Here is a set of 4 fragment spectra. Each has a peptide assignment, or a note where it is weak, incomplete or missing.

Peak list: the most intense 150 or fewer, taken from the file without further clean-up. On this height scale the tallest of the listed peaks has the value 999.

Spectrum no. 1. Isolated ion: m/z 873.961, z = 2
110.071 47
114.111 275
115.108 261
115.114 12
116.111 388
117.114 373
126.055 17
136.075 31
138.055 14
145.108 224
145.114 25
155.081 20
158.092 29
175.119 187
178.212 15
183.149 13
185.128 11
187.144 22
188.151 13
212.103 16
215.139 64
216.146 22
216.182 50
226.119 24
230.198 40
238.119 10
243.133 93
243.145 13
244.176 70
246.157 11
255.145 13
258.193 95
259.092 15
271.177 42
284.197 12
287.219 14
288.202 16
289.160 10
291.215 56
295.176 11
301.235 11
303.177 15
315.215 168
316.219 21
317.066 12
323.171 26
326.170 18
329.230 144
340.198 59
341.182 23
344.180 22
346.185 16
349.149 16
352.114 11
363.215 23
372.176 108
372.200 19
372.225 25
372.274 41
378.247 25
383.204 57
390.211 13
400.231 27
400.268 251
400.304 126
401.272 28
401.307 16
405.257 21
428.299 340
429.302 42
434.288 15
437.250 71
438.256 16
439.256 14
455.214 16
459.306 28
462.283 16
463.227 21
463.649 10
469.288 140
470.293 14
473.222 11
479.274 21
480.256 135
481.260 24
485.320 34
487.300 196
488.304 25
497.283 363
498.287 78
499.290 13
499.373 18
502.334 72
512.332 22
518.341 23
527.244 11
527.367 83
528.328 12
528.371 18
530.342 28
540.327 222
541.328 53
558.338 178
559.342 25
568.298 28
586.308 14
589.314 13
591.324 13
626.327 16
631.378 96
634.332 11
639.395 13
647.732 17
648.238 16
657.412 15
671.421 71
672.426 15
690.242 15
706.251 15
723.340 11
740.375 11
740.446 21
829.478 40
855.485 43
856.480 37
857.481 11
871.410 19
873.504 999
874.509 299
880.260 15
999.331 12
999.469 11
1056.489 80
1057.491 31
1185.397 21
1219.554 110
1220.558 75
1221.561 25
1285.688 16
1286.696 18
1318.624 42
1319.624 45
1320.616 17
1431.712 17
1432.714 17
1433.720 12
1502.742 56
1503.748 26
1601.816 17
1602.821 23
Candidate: not identified

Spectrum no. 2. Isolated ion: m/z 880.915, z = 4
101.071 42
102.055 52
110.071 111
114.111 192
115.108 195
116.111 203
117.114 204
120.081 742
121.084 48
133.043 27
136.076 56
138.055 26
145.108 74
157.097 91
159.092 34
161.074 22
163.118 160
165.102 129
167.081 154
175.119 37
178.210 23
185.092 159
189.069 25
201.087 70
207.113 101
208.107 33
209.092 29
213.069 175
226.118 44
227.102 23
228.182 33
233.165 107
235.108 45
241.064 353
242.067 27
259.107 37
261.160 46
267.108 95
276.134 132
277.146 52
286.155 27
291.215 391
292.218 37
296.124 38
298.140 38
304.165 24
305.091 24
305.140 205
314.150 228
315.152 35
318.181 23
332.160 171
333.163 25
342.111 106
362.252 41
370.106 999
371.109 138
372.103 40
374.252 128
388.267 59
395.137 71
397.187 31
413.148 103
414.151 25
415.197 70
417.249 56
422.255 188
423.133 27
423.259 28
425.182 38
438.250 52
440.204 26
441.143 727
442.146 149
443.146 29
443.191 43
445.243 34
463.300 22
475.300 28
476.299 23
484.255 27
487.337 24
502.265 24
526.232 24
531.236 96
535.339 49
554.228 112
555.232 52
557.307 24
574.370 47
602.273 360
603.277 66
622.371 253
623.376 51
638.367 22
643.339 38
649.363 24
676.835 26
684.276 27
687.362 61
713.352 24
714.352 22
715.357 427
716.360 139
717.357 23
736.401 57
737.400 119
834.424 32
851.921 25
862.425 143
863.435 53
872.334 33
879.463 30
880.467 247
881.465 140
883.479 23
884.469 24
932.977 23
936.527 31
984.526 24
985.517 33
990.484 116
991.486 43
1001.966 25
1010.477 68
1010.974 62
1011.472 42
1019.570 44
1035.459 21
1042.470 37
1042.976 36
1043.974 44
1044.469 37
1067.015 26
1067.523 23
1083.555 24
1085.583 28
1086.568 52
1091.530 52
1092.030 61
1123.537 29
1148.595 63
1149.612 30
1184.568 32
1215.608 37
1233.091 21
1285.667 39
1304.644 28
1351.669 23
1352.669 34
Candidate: none found

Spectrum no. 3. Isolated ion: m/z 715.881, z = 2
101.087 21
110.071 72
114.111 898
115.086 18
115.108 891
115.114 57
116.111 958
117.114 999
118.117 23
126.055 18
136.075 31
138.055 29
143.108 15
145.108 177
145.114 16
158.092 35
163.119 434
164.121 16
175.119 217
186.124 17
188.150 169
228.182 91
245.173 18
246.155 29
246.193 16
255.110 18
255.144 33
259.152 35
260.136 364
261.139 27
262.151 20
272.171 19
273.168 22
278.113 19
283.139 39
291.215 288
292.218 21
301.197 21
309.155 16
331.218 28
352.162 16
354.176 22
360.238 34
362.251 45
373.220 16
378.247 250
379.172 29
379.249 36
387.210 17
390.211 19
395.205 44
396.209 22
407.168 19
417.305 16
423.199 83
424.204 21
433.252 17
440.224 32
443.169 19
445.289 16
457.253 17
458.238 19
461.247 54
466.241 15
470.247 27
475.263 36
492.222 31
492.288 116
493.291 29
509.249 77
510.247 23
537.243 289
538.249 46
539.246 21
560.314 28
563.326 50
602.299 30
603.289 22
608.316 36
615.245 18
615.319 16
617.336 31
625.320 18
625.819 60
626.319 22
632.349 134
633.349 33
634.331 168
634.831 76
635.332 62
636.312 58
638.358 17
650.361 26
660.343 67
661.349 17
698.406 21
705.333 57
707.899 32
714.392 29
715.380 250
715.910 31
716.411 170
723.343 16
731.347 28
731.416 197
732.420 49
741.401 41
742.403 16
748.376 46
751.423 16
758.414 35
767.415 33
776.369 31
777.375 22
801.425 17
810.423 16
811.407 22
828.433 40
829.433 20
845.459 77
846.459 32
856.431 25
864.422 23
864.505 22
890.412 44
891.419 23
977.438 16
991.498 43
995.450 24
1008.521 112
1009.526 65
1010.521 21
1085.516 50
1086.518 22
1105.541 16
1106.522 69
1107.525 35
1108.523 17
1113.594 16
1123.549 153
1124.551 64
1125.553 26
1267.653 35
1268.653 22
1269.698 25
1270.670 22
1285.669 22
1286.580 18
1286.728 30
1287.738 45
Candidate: unidentified

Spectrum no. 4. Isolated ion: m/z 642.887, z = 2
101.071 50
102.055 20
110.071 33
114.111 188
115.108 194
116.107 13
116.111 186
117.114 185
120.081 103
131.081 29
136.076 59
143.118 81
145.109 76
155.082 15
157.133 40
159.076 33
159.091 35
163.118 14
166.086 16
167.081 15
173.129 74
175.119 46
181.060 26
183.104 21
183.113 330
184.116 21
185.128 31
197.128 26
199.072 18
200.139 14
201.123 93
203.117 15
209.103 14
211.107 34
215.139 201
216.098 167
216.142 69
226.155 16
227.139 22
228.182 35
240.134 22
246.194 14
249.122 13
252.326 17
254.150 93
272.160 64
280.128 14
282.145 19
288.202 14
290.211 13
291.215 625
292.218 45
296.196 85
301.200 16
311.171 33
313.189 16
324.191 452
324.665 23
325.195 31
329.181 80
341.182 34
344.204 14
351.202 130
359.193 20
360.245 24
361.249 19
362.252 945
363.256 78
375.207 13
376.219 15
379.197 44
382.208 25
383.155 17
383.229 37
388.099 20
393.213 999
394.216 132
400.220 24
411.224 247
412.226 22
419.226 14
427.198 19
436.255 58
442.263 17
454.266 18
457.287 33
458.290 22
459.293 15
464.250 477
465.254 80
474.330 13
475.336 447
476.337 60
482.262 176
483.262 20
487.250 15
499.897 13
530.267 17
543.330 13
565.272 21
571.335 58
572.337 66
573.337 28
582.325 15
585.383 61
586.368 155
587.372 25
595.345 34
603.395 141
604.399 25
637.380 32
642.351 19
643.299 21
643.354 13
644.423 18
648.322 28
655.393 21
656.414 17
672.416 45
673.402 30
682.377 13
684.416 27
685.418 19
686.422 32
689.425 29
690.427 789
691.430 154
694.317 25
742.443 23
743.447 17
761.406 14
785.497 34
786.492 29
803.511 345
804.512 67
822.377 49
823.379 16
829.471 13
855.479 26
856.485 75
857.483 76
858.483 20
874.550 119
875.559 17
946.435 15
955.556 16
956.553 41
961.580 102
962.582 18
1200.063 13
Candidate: no peptide assigned

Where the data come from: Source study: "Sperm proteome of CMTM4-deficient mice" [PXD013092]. Source species: Mus musculus. Sample conditions: material: sperm; itraq mix: Cmtm4 knockout and wild type. Proteins were digested with trypsin. The mass spectrometer used for acquisition was Q Exactive.